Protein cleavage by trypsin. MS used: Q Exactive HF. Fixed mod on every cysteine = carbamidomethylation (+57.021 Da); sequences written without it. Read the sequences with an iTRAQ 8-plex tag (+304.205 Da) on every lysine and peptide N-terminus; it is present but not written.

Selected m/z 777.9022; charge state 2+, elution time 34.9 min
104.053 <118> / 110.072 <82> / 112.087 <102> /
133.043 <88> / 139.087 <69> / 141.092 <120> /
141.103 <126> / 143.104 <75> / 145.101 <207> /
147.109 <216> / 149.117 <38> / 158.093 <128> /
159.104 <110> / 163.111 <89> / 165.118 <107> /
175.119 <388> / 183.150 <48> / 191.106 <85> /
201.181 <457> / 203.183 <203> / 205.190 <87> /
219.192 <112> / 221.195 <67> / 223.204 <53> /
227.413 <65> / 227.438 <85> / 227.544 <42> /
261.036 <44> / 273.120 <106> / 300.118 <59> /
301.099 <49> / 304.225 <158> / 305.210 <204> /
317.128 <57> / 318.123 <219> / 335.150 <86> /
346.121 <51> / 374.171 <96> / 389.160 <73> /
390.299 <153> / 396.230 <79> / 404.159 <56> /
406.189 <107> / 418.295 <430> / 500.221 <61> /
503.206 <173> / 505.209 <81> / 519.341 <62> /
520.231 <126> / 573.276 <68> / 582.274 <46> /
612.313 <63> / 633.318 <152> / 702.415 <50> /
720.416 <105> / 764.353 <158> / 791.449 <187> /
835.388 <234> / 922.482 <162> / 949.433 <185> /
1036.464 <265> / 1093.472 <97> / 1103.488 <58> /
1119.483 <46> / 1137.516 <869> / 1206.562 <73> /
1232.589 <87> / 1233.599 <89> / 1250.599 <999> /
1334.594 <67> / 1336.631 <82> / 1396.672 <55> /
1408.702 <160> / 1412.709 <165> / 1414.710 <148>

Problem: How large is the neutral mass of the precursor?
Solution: 1553.790 Da; that is (m/z − 1.00728) times 2.

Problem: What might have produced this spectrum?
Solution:
#1 ITSNAMINACR: 99%

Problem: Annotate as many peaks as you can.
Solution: 1137.52 y10+, 418.30 b1+, 175.12 y1+, 1036.46 y9+, 835.39 y7+, 318.12 y2-NH3+, 305.21 tag ion, 791.45 b5+, 949.43 y8+, 503.21 y4-NH3+, 922.48 b6+, 764.35 y6+, 390.30 a1+, 633.32 y5+, 158.09 y1-NH3+, 520.23 y4+, 104.05 Imm-M, 406.19 y3+, 273.12 internal-SNA, 720.42 b4+, 112.09 Imm-R-NH3, 374.17 y6-NH3++, 133.04 Imm-C(cam), 335.15 y2+, 389.16 y3-NH3+, 519.34 b2+, 317.13 internal-NAM, 404.16 internal-SNAM, 702.42 b4-H2O+, 1119.48 y10-H2O+